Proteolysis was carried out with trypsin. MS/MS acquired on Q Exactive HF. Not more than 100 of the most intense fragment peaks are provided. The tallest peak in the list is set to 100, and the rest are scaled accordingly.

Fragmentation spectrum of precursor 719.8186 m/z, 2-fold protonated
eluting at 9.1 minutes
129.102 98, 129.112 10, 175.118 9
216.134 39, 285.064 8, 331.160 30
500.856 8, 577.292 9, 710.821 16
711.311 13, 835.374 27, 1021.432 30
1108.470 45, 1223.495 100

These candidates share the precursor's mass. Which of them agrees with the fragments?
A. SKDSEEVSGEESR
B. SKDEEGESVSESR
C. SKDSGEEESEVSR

Answer: C

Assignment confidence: 0.99
Interpreted peaks:
m/z 1223.495: y_11
m/z 1108.470: y_10
m/z 216.134: b_2
m/z 331.160: b_3
m/z 1021.432: y_9
m/z 835.374: y_7
m/z 129.112: immonium R
m/z 577.292: y_5
m/z 175.118: y_1